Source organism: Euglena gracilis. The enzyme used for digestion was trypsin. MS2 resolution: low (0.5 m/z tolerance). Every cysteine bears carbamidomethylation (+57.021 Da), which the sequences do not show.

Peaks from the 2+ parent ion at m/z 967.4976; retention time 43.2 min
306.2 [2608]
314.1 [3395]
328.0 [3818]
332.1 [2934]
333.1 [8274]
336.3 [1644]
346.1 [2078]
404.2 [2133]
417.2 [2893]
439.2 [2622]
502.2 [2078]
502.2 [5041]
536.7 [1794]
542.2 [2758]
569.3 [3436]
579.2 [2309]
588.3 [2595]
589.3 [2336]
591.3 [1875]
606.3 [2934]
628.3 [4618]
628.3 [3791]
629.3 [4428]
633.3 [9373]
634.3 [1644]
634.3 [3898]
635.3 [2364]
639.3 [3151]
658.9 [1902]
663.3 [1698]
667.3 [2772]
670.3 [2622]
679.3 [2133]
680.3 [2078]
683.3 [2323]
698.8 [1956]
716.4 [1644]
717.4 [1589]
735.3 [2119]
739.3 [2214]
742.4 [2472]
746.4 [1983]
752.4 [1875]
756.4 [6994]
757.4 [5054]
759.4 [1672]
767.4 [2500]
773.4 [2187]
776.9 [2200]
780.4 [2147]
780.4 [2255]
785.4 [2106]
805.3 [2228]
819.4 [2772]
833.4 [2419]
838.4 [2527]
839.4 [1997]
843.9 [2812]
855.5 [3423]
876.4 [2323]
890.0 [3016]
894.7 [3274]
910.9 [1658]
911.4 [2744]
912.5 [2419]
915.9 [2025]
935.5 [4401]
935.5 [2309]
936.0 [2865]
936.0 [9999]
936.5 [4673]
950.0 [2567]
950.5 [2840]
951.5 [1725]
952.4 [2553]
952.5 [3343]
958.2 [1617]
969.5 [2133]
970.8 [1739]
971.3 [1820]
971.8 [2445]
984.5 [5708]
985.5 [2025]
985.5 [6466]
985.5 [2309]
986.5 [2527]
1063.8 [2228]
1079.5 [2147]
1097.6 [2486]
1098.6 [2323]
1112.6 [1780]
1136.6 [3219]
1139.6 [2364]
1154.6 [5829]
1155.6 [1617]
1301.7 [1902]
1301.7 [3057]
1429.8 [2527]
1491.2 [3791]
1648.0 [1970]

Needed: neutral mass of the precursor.
The expression (m/z − 1.00728) × 2 evaluates to 1932.981 Da.

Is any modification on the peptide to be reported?
Yes. Present: oxidation on M3.

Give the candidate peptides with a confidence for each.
{"LAM[Oxidation]IGMFGLEVQSHVTGK": "90%", "LAMIGM[Oxidation]FGLEVQSHVTGK": "5%"}

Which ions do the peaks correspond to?
314.1 is b3-H2O | 332.1 is b3 | 404.2 is y4 | 417.2 is a4 | 502.2 is b5 | 628.3 is y6 | 633.3 is b6 | 634.3 is b6 13C | 739.3 is y7-NH3 | 752.4 is a7 | 756.4 is y7 | 780.4 is b7 | 819.4 is b8-H2O | 838.4 is y8-NH3 | 855.5 is y8 | 894.7 is b17++ | 910.9 is y17++ | 950.5 is b9 | 951.5 is b9 13C | 984.5 is y9 | 985.5 is y9 13C | 1079.5 is b10 | 1097.6 is y10 | 1154.6 is y11 | 1155.6 is y11 13C | 1301.7 is y12

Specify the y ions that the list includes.
y4, y6, y7, y8, y9, y10, y11, y12 and y17.

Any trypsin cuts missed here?
None.